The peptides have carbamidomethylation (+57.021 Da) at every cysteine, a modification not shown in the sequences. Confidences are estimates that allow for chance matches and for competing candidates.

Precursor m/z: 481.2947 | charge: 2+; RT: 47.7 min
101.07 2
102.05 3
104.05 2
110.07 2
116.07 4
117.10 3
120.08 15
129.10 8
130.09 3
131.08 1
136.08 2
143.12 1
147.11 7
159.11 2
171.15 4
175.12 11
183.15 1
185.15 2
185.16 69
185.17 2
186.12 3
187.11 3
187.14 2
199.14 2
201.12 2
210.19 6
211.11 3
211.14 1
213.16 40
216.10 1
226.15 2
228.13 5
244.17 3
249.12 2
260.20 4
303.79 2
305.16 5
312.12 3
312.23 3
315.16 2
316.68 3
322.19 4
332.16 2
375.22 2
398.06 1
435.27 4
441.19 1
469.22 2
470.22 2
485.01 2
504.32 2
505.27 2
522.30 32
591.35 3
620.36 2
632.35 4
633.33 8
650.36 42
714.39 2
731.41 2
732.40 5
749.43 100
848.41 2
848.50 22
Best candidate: IVVQSLFR
How sure: confident
PTMs: none
Chemical formula: C45H76N12O11
Theoretical neutral mass: 960.5757 Da
Precursor error: -0.8 ppm
Share of listed intensity explained: 79%
Cleavages seen: 7 of 7
Residues the ladder does not order: none
Marked peaks:
imm. Q	101.07
imm. F	120.08
internal VV-CO	171.15
y1	175.12
a2	185.16
internal VV	199.14
internal SL	201.12
b2	213.16
internal QS	216.10
internal VQ	228.13
y2-NH3	305.16
b3	312.23
internal VQS	315.16
y5-H2O^2+	316.68
y2	322.19
y6^2+	375.22
y3	435.27
y4-NH3	505.27
y4	522.30
y5-H2O	632.35
y5-NH3	633.33
y5	650.36
y6-NH3	732.40
y6	749.43
y7	848.50

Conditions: Derived from Actinia fragacea. Sample conditions: extract: SDT buffer protein extract, trypsin digest. Enzymatic digestion was performed using trypsin. Instrument: Q Exactive HF, HCD.